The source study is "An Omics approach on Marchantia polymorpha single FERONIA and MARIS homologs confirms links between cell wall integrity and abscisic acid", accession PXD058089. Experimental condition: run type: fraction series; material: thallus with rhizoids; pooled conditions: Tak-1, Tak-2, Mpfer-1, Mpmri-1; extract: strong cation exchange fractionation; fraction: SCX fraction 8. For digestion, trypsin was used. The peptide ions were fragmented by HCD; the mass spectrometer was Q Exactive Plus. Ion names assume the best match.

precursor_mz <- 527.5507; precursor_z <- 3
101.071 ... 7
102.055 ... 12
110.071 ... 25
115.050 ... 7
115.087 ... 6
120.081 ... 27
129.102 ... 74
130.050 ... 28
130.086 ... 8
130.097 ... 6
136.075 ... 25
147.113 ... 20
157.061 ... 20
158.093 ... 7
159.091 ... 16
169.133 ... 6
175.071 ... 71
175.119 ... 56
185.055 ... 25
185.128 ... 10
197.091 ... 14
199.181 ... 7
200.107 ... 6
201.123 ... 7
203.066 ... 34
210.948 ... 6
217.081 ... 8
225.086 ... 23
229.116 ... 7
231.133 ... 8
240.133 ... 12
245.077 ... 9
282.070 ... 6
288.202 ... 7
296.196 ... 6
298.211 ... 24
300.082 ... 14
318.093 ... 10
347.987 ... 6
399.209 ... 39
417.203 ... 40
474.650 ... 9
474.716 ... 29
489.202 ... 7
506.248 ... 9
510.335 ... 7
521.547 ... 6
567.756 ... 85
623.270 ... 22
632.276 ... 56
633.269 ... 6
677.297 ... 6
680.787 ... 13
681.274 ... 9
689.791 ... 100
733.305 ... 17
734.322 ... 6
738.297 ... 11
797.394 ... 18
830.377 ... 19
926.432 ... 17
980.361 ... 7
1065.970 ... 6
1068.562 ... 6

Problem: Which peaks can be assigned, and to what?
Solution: 175.119 -> y1 +R, 399.209 -> y3 +SH, 200.107 -> y3(2+), 677.297 -> y5 +YD, 417.203 -> y6(2+) +R, 474.716 -> y7(2+) +D, 567.756 -> y8(2+) +W, 632.276 -> y9(2+) +E, 689.791 -> y10(2+) +D, 733.305 -> y11(2+) +S, 203.066 -> b2 +DS, 318.093 -> b3 +D, 158.093 -> y1-NH3, 623.270 -> y9-H2O(2+), 680.787 -> y10-H2O(2+), 681.274 -> y10-NH3(2+), 185.055 -> b2-H2O, 300.082 -> b3-H2O, 175.071 -> a2, 521.547 -> precursor-H2O(3+), 217.081 -> internal-DE-CO, 245.077 -> internal-DE, 102.055 -> imm E, 110.071 -> imm H, 136.075 -> imm Y, 159.091 -> imm W

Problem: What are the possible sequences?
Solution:
#1 DSDEWDRYDSHR	0.99